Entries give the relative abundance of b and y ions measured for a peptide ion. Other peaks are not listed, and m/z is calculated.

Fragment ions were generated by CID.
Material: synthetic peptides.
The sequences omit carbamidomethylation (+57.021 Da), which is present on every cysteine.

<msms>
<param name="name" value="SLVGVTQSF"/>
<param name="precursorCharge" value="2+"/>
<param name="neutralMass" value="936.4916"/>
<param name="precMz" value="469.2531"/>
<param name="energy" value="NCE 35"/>
<mzs>166.086 201.123 253.118 357.213 381.177 557.329 685.388 737.383 772.420</mzs>
<intensities>41 33 78 19 41 52 100 93 19</intensities>
<label>"y1" "b2" "y2" "b4" "y3" "b6" "b7" "y7" "b8"</label>
</msms>

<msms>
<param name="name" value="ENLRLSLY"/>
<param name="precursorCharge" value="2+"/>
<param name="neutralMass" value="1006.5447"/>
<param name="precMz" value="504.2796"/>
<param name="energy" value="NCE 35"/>
<mzs>182.081 244.093 295.165 357.177 382.197 413.743 495.281 513.278 626.362 651.382 713.394 764.466 826.478</mzs>
<intensities>100 5 49 5 14 22 61 12 10 17 24 12 86</intensities>
<label>"y1" "b2" "y2" "b3" "y3" "b7²⁺" "y4" "b4" "b5" "y5" "b6" "y6" "b7"</label>
</msms>

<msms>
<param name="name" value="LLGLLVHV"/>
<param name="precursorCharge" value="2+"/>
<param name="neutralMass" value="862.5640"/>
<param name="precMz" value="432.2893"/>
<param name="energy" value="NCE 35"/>
<mzs>227.175 255.145 284.197 354.214 373.750 375.747 397.281 467.298 510.365 580.382 609.433 637.403 746.492 750.487</mzs>
<intensities>35 3 4 11 18 2 9 11 6 2 2 100 5 4</intensities>
<label>"b2" "y2" "b3" "y3" "b7²⁺" "y7²⁺" "b4" "y4" "b5" "y5" "b6" "y6" "b7" "y7"</label>
</msms>

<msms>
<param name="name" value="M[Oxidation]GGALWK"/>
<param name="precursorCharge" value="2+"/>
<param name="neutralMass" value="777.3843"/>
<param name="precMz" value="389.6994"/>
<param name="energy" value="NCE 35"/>
<mzs>147.113 205.064 259.160 262.086 287.671 316.182 333.123 446.207 517.313 574.335 631.356 632.286</mzs>
<intensities>68 35 6 16 3 9 85 73 41 73 100 69</intensities>
<label>"y1" "b2" "y4²⁺" "b3" "y5²⁺" "y6²⁺" "b4" "b5" "y4" "y5" "y6" "b6"</label>
</msms>

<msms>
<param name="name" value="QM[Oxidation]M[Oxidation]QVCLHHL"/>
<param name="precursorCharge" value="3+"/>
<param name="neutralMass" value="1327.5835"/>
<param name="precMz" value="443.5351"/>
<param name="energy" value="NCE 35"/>
<mzs>132.102 203.614 260.156 269.161 276.101 340.171 389.705 406.220 453.734 519.304 527.252 530.722 551.195 599.252 600.770 650.264 679.334</mzs>
<intensities>6 6 9 15 9 52 55 61 18 39 100 9 21 36 12 12 55</intensities>
<label>"y1" "y3²⁺" "y4²⁺" "y2" "b2" "y5²⁺" "y6²⁺" "y3" "y7²⁺" "y4" "y8²⁺" "b8²⁺" "b4" "b9²⁺" "y9²⁺" "b5" "y5"</label>
</msms>

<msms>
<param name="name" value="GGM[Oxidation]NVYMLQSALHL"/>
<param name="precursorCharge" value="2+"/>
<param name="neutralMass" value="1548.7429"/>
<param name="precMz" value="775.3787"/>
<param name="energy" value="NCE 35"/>
<mzs>262.086 269.161 376.129 382.245 453.282 456.752 475.197 540.314 587.818 638.260 644.840 668.373 709.831 718.357 781.457 882.385 912.497 1010.443 1075.560 1097.475 1168.513 1174.629 1281.597 1288.672</mzs>
<intensities>2 7 4 3 10 3 28 28 1 11 7 25 41 9 9 17 31 17 100 7 4 5 7 6</intensities>
<label>"b3" "y2" "b4" "y3" "y4" "y8²⁺" "b5" "y5" "y10²⁺" "b6" "y11²⁺" "y6" "b13²⁺" "y12²⁺" "y7" "b8" "y8" "b9" "y9" "b10" "b11" "y10" "b12" "y11"</label>
</msms>

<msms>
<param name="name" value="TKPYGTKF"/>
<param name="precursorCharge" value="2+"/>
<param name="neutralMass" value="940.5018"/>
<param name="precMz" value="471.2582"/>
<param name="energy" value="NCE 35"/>
<mzs>166.086 230.150 356.687 388.719 420.734 452.250 547.287 615.314 648.335 712.366 776.430</mzs>
<intensities>3 24 5 4 3 6 7 2 2 100 5</intensities>
<label>"y1" "b2" "y6²⁺" "b7²⁺" "y7²⁺" "y4" "b5" "y5" "b6" "y6" "b7"</label>
</msms>

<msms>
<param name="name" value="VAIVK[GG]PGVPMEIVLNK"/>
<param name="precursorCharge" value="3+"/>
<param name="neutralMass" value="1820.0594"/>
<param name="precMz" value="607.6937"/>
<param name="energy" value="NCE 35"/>
<mzs>261.156 284.197 293.700 358.221 374.240 383.265 390.242 423.741 439.777 472.268 473.308 488.303 521.802 550.313 553.823 586.392 598.839 618.344 625.403 674.886 715.435 719.908 722.456 724.421 769.442 779.477 780.963 825.984 837.984 846.475 861.503 878.546 943.528 1196.671</mzs>
<intensities>4 12 1 2 4 13 4 2 9 100 51 12 4 3 11 12 53 2 25 7 6 42 3 7 41 5 8 100 5 11 11 32 31 8</intensities>
<label>"y2" "b3" "y5²⁺" "y6²⁺" "y3" "b4" "b7²⁺" "y7²⁺" "b8²⁺" "y8²⁺" "y4" "b9²⁺" "y9²⁺" "y10²⁺" "b10²⁺" "y5" "y11²⁺" "b11²⁺" "b5" "b12²⁺" "y6" "y12²⁺" "b6" "b13²⁺" "y13²⁺" "b7" "b14²⁺" "y14²⁺" "b15²⁺" "y7" "y15²⁺" "b8" "y8" "y11"</label>
</msms>

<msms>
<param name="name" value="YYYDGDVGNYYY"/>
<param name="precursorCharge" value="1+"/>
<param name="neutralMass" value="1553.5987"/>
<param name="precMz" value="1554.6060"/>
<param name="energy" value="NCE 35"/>
<mzs>490.197 605.224 622.251 662.246 679.272 777.273 778.341 876.341 893.368 933.362 950.389 1047.405 1065.416 1210.469 1228.479 1373.532 1391.543</mzs>
<intensities>4 6 2 3 3 16 17 28 2 13 15 37 7 100 24 87 2</intensities>
<label>"b3" "b4" "y4" "b5" "y5" "b6" "y6" "b7" "y7" "b8" "y8" "b9" "y9" "b10" "y10" "b11" "y11"</label>
</msms>

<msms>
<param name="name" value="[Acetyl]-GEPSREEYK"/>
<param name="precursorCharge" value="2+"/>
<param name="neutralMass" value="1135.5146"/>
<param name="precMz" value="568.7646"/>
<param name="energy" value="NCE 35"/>
<mzs>310.176 439.219 454.727 519.249 698.310 724.362 811.394 827.353 908.447 990.416</mzs>
<intensities>51 3 74 4 12 2 3 100 16 28</intensities>
<label>"y2" "y3" "y7²⁺" "y8²⁺" "b6" "y5" "y6" "b7" "y7" "b8"</label>
</msms>

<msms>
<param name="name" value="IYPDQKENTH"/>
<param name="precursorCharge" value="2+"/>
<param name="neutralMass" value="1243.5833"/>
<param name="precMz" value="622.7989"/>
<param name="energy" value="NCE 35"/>
<mzs>277.155 378.685 437.719 484.725 489.234 494.740 500.210 545.264 566.257 756.363 871.390 968.443 1089.521</mzs>
<intensities>5 7 5 100 4 1 2 5 4 1 2 16 3</intensities>
<label>"b2" "y6²⁺" "b7²⁺" "y8²⁺" "b4" "b8²⁺" "y4" "b9²⁺" "y9²⁺" "y6" "y7" "y8" "b9"</label>
</msms>

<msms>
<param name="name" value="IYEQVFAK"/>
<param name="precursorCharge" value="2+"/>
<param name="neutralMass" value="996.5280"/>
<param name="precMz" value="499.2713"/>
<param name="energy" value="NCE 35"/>
<mzs>218.150 277.155 365.218 406.197 442.729 464.287 534.256 592.345 633.324 721.388 780.393 851.430 884.451</mzs>
<intensities>3 28 8 5 14 6 2 13 4 100 4 4 18</intensities>
<label>"y2" "b2" "y3" "b3" "y7²⁺" "y4" "b4" "y5" "b5" "y6" "b6" "b7" "y7"</label>
</msms>

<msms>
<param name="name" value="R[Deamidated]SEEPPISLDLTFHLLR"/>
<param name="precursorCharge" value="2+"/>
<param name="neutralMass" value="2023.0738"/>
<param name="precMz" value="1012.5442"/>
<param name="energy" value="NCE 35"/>
<mzs>401.287 503.210 538.346 685.414 712.917 761.443 786.462 810.399 825.964 868.946 890.486 899.546 925.488 934.002 1125.542 1127.657 1214.689 1424.826 1521.879 1650.921</mzs>
<intensities>2 4 5 5 1 100 6 3 3 1 7 15 2 78 2 6 21 6 29 2</intensities>
<label>"y3" "b4" "y4" "y5" "y12²⁺" "y13²⁺" "y6" "b7" "y14²⁺" "b15²⁺" "y15²⁺" "y7" "b16²⁺" "y16²⁺" "b10" "y9" "y10" "y12" "y13" "y14"</label>
</msms>